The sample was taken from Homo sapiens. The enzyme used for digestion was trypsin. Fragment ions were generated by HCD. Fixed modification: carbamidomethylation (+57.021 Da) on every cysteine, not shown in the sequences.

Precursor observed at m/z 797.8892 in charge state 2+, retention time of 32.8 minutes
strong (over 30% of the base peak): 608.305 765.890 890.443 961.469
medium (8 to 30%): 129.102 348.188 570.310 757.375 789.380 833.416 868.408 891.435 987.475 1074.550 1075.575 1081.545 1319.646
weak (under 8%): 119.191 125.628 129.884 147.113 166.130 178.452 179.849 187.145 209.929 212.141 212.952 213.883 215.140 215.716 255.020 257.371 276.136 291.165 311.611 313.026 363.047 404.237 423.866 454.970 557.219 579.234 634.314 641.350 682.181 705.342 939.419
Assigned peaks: y1 +K at 147.113; y3 +GS at 291.165; y4 +G at 348.188; y6 +PY at 608.305; y8 +PQ at 833.416; y9 +G at 890.443; y10 +A at 961.469; y11 +L at 1074.550; y13 +NM at 1319.646; b2 +KM[Oxidation] at 276.136; b5 +NML at 634.314; b6 +A at 705.342; b9 +GPQ at 987.475; y1-H2O at 129.102; b2-CH4SO at 212.141; b5-CH4SO at 570.310; parent-CH4SO^2 at 765.890; parent-NH3^2 at 789.380
Possible sequences:
#1 KM[Oxidation]NMLAGPQPYGGSK (near certain)
PTMs: oxidation on M2
Precursor error: -0.3 ppm
Explained intensity: 68%
Bonds covered: 9 of 14
Protein match: 182 kDa tankyrase-1-binding protein (TNKS1BP1, Q9C0C2)
Residues: 80-94